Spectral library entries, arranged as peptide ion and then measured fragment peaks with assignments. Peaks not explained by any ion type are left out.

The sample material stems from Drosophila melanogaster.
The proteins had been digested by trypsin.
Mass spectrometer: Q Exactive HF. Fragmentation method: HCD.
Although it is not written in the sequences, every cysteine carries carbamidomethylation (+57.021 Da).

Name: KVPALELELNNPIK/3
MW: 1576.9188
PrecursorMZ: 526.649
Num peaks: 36
129.103 727 y1-H2O
130.086 212 y1-NH3
141.102 87 internal PA-CO
147.113 428 y1
169.097 320 internal PA
197.129 213 internal VP
211.144 200 b2-NH3
215.139 249 internal LE-CO
225.122 70 internal LE-H2O
228.134 59 internal LN
228.171 59 b2
229.093 57 internal NN
243.134 347 internal LE
260.197 48 y2
282.181 550 internal PAL
357.249 770 y3
379.236 51 b4-NH3
396.259 393 b4
411.224 957 internal PALE
471.294 245 y4
481.351 199 a5
492.321 59 b5-NH3
509.346 343 b5
524.311 241 internal PALEL
568.306 88 y5-NH3
585.336 464 y5
610.394 284 a6
638.388 723 b6
653.354 178 internal PALELE
698.419 999 y6
751.470 160 b7
809.450 249 y7-H2O
827.464 724 y7
880.513 198 b8
940.546 384 y8
1069.584 69 y9
Assignment confidence: 0.99

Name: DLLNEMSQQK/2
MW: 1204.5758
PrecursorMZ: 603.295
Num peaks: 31
84.045 20 immonium E-H2O
84.081 33 immonium K-NH3
86.097 520 immonium L/I
88.040 34 a1
101.071 17 immonium Q
129.102 77 y1-H2O
130.086 40 y1-NH3
147.112 113 y1
201.124 999 a2
216.098 35 internal SQ
226.082 29 internal NE-H2O
228.134 74 internal LN
229.119 515 b2
244.093 81 internal NE
257.160 34 y2-H2O
258.144 41 y2-NH3
275.171 71 y2
342.205 25 b3
357.177 21 internal LNE
375.133 30 internal NEM
386.204 81 y3-NH3
403.231 24 y3
473.242 24 y4-NH3
490.260 209 y4
585.296 22 b5
621.300 271 y5
732.332 67 y6-H2O
750.348 198 y6
847.362 71 y7-NH3
864.392 349 y7
977.469 148 y8
Assignment confidence: 0.99

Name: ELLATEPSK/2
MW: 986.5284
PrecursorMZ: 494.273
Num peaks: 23
70.066 112 immonium P
74.061 32 immonium T
84.045 66 immonium E-H2O
84.081 110 immonium K-NH3
86.097 999 immonium L/I
102.056 63 a1
129.103 157 y1-H2O
130.086 92 y1-NH3
147.113 213 y1
157.134 71 internal LA-CO
173.092 40 internal AT
185.129 40 internal LA
215.139 356 a2
225.124 85 b2-H2O
234.145 52 y2
243.133 97 b2
313.188 52 y3-H2O
331.198 413 y3
338.208 91 b3-H2O
561.291 177 y5
614.312 48 y6-H2O
632.325 253 y6
745.412 157 y7
Assignment confidence: 0.99

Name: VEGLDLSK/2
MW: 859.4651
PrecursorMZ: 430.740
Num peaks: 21
72.082 999 immonium V
84.045 53 immonium E-H2O
84.082 69 immonium K-NH3
86.097 231 immonium L/I
102.056 78 immonium E
129.103 75 y1-H2O
130.087 252 y1-NH3
147.113 113 y1
201.124 383 a2
216.135 17 y2-H2O
229.119 132 b2
234.145 113 y2
286.140 110 b3
300.156 47 internal EGL
347.230 82 y3
371.230 20 a4
399.225 43 b4
415.185 13 internal EGLD
462.258 47 y4
632.363 158 y6
761.399 14 y7
Assignment confidence: 0.90